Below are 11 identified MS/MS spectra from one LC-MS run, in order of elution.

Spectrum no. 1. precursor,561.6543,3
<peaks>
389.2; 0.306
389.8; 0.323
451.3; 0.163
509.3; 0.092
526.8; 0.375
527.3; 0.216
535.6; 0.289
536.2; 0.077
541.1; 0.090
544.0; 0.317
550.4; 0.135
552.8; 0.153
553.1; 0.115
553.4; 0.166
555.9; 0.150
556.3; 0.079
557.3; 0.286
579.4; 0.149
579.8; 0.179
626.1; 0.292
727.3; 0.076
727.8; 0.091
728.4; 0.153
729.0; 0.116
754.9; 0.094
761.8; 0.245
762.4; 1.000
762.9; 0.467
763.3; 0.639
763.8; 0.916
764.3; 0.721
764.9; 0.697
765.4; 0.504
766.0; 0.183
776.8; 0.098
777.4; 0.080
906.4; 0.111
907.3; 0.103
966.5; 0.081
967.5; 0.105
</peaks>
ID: (tmtpro)-HDGYEGLRK(tmtpro) - fairly confident, 90%
Chemical formula: C62[13C]14H121N17[15N]4O21
Protein: NADH-quinone oxidoreductase subunit F (KY5_4712, A0A291QD61)
Position in protein: 39-47
Species: Streptomyces formicae
Interpreted peaks: 389.2 -> y4++ or b4++ | 451.3 -> y1+ | 535.6 -> y6++ | 555.9 -> prec-H2O+++ | 557.3 -> b2+ | 777.4 -> b4+ or y4+ | 906.4 -> b5+

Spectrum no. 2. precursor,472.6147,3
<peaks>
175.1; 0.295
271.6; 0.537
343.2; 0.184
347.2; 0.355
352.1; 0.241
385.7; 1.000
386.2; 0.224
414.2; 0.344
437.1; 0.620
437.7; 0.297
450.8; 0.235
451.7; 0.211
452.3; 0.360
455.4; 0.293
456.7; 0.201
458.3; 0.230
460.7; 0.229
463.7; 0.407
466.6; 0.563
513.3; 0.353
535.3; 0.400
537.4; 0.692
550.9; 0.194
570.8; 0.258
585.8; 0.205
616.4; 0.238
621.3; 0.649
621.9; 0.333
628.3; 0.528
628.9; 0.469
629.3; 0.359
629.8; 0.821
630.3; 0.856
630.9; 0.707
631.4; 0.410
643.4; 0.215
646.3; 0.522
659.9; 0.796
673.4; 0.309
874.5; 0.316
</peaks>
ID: (tmtpro)-RIEAEGLPAR - confident, 99%
Chemical formula: C55[13C]7H107N17[15N]2O18
Protein: D-inositol 3-phosphate glycosyltransferase (KY5_1679c, A0A291Q5D6)
Position in protein: 250-259
Species: Streptomyces formicae
Interpreted peaks: 175.1 -> y1+ | 343.2 -> y3+ | 352.1 -> b3++ | 452.3 -> b5++ | 513.3 -> y5+ | 537.4 -> b7++ | 585.8 -> b8++ | 621.3 -> b9++

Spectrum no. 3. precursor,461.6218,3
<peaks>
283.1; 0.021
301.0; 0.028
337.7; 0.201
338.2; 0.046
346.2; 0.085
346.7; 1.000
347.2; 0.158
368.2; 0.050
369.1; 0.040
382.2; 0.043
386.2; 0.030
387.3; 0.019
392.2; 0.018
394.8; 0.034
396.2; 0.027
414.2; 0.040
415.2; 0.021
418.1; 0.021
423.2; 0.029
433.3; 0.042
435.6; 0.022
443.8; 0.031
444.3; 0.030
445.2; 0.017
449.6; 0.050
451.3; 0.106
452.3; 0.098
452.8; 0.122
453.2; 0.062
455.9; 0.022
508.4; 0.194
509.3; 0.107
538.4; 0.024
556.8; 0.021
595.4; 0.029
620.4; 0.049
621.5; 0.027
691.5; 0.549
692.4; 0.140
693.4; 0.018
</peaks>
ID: (tmtpro)-TTLAPGSK(tmtpro) - confident, 99%
Chemical formula: C49[13C]14H109N11[15N]4O18
Interpreted peaks: 346.2 -> b4++ | 382.2 -> y5++ | 451.3 -> y1+ | 538.4 -> y2+ | 595.4 -> y3+ | 620.4 -> b3+ | 621.5 -> b3+ isotope | 691.5 -> b4+

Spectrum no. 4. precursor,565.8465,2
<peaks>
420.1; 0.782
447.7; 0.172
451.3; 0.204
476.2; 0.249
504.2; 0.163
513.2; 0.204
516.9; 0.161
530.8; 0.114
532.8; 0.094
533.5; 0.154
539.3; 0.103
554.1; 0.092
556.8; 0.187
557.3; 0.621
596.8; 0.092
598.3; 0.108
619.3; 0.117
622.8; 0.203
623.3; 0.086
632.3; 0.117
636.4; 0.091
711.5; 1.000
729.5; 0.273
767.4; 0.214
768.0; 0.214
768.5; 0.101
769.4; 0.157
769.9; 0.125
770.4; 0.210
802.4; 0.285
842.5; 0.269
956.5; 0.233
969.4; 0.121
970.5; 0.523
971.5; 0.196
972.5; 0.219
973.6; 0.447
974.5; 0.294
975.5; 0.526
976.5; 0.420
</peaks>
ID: (tmtpro)-DLPVINR - confident, 98%
Chemical formula: C44[13C]7H88N12[15N]2O14
Protein: Putative serine/threonine phosphatase (KY5_4006, A0A291QC24)
Position in protein: 53-59
Species: Streptomyces formicae
Interpreted peaks: 420.1 -> b1+ | 557.3 -> prec-H2O++ | 598.3 -> y5+ | 711.5 -> y6+ | 729.5 -> b4+ | 842.5 -> b5+ | 956.5 -> b6+

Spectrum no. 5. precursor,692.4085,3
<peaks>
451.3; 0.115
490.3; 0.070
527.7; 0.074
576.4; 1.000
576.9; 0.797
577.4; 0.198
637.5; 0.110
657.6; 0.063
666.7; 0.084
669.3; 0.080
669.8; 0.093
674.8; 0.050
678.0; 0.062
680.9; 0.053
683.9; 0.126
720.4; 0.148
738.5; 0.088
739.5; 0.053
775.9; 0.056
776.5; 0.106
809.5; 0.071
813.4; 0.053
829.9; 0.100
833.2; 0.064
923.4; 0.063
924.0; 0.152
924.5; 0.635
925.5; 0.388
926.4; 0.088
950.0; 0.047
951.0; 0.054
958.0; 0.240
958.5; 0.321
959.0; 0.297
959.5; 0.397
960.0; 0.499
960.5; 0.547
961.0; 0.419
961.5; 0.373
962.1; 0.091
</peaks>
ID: (tmtpro)-LK(tmtpro)EGDWTWK(tmtpro) - confident, 99%
Chemical formula: C79[13C]21H154N16[15N]6O24
Protein: Serine protease (KY5_5125, A0A291QFA6)
Position in protein: 184-192
Species: Streptomyces formicae
Interpreted peaks: 451.3 -> y1+ | 490.3 -> b3++ | 576.4 -> b5++ | 637.5 -> y2+ | 669.8 -> b6++ | 720.4 -> y3-H2O+ or b7++ | 738.5 -> y3+ | 739.5 -> y3+ isotope | 829.9 -> y8++ | 924.5 -> y4+ | 925.5 -> y4+ isotope

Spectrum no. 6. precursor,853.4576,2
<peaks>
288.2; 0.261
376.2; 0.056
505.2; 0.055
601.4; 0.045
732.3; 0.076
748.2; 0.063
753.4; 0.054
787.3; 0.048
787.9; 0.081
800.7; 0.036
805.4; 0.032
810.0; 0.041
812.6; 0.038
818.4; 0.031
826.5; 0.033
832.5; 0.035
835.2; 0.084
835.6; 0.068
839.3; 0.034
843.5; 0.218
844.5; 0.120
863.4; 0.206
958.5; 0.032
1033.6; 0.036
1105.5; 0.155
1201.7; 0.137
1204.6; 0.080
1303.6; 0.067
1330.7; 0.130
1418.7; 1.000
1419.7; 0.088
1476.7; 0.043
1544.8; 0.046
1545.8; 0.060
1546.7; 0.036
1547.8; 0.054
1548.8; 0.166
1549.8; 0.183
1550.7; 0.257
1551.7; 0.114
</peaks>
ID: (tmtpro)-AEGWDLEVVDLR - confident, 99%
Chemical formula: C70[13C]7H121N17[15N]2O24
Interpreted peaks: 288.2 -> y2+ | 376.2 -> b1+ | 505.2 -> b2+ | 601.4 -> y5+ | 826.5 -> y7-NH3+ | 843.5 -> y7+ | 863.4 -> b5+ | 1105.5 -> b7+ | 1201.7 -> y10+ | 1204.6 -> b8+ | 1303.6 -> b9+ | 1330.7 -> y11+ | 1418.7 -> b10+ | 1419.7 -> b10+ isotope

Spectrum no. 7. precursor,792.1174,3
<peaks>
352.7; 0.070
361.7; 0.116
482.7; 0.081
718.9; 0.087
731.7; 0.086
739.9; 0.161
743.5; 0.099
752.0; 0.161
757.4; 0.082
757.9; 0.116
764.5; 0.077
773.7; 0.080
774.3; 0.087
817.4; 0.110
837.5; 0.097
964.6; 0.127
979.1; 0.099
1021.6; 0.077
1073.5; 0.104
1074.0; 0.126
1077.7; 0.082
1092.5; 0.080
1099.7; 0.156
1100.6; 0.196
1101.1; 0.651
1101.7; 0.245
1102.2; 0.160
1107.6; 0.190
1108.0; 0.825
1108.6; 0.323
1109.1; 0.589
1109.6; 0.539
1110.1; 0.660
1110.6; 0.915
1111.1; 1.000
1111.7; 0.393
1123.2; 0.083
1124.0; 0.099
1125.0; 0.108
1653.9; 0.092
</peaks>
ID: (tmtpro)-NNNGLFLYLALDK(tmtpro)DR - fairly confident, 90%
Chemical formula: C95[13C]14H174N24[15N]4O30
Protein: Uncharacterized protein (KY5_3264, A0A291Q9I1)
Position in protein: 91-105
Species: Streptomyces formicae
Interpreted peaks: 361.7 -> y3++ | 482.7 -> b6++ | 817.4 -> b5+ | 837.5 -> y4+ | 964.6 -> b6+ | 1021.6 -> y6+ | 1077.7 -> b7+ | 1101.1 -> b14++ | 1653.9 -> y11-NH3+

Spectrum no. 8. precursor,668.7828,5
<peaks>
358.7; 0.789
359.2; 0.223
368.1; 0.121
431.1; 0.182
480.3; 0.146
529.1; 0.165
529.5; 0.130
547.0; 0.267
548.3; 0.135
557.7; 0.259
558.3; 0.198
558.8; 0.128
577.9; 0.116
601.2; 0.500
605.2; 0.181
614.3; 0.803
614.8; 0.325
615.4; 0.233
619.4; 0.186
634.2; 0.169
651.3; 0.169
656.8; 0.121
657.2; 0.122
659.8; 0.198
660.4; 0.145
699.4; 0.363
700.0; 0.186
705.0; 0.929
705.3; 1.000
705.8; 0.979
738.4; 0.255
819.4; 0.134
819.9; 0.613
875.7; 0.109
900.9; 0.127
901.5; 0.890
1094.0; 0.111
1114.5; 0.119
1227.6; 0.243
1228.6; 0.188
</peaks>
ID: (tmtpro)-VDYDGPYLPGFGPAK(tmtpro)PIVEPPAK(tmtpro) - fairly confident, 90%
Chemical formula: C140[13C]21H246N28[15N]6O41
Protein: 4-hydroxyphenylpyruvate dioxygenase (KY5_3070c, A0A291Q949)
Position in protein: 160-182
Species: Streptomyces formicae
Interpreted peaks: 358.7 -> y4++ | 529.5 -> y7++ | 577.9 -> y8++ | 614.3 -> b8++ | 619.4 -> y3+ | 699.4 -> y4-NH3+ or y15-H2O+++ | 705.3 -> y15+++ | 1094.0 -> b15++ | 1114.5 -> b7+ | 1227.6 -> b8+ | 1228.6 -> b8+ isotope

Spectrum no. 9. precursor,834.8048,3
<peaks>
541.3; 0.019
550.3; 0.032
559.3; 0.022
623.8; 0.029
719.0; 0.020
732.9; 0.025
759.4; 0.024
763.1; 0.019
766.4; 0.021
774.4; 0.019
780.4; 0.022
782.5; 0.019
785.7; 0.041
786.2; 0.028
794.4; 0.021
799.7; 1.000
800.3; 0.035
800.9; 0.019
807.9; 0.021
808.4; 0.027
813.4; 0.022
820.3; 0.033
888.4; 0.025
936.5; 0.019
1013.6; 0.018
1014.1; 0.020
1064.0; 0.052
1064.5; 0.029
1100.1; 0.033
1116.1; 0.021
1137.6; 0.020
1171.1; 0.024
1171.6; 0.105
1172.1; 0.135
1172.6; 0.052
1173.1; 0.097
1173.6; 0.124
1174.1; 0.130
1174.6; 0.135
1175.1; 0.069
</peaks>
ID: (tmtpro)-ATGGPAEQTFATLIGLELRPR - fairly confident, 90%
Chemical formula: C105[13C]7H185N29[15N]2O33
Protein: Collagen alpha 1(I) chain (KY5_5320c, A0A291QFK4)
Position in protein: 386-406
Species: Streptomyces formicae
Interpreted peaks: 759.4 -> b6+ | 807.9 -> y14++ | 888.4 -> b7+ | 1064.0 -> y20++ | 1116.1 -> b19++

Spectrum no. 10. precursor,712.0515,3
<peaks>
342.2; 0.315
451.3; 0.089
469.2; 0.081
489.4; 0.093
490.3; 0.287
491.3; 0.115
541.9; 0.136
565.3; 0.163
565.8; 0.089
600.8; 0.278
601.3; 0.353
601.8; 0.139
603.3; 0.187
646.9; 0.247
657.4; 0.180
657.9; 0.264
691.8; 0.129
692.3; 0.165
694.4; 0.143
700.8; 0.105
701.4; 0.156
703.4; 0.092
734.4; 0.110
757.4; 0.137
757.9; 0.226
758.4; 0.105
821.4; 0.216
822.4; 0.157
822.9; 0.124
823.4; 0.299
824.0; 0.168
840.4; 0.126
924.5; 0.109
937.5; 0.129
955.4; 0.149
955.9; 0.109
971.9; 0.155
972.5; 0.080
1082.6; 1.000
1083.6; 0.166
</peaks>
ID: (tmtpro)-LAPLDADEALSMLDSIR - fairly confident, 90%
Chemical formula: C86[13C]7H157N21[15N]2O31S
Protein: Acetyl-CoA synthetase (ADP-forming) alpha chain (KY5_6943c, A0A291QJS1)
Position in protein: 162-178
Species: Streptomyces formicae
Interpreted peaks: 489.4 -> b2+ | 490.3 -> y4+ | 491.3 -> y4+ isotope | 565.3 -> b8++ | 601.3 -> b9++ | 603.3 -> y5+ | 657.4 -> b10++ | 701.4 -> b11++ | 734.4 -> y6+ | 821.4 -> y7+ | 822.9 -> b13++

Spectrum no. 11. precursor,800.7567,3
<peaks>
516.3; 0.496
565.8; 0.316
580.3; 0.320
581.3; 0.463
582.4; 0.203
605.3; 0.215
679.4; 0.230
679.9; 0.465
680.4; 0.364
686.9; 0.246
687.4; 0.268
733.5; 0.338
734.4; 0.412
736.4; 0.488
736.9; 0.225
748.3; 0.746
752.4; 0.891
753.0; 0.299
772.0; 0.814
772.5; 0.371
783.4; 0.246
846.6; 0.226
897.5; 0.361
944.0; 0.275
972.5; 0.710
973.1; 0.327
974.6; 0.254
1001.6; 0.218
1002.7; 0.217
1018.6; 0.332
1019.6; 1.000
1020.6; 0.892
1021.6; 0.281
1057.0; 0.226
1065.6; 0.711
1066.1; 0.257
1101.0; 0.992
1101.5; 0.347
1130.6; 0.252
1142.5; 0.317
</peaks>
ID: (tmtpro)-LAMILQGVQNMYETDTLR - fairly confident, 90%
Chemical formula: C98[13C]7H175N25[15N]2O32S2
Protein: Alanine--tRNA ligase (alaS, A0A291Q3J4)
Position in protein: 237-254
Species: Streptomyces formicae
Interpreted peaks: 605.3 -> y5+ | 686.9 -> b10++ | 733.5 -> b4+ | 734.4 -> y6+ | 752.4 -> b11++ | 846.6 -> b5+ | 897.5 -> y7+ | 974.6 -> b6+ | 1057.0 -> b16++ | 1130.6 -> b8+ | 1142.5 -> y9+

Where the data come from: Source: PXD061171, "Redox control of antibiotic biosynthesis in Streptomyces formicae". This sample is of Streptomyces formicae origin. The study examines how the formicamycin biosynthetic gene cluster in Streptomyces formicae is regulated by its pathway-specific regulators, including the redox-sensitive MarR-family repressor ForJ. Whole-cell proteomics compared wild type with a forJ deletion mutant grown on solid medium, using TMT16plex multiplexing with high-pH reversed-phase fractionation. Experimental condition: material: whole-cell biomass; medium: SFM agar; time: 5 days growth. The peptides result from digestion with trypsin. These are CID spectra acquired on Orbitrap Eclipse. MS2 resolution: low (0.5 m/z tolerance).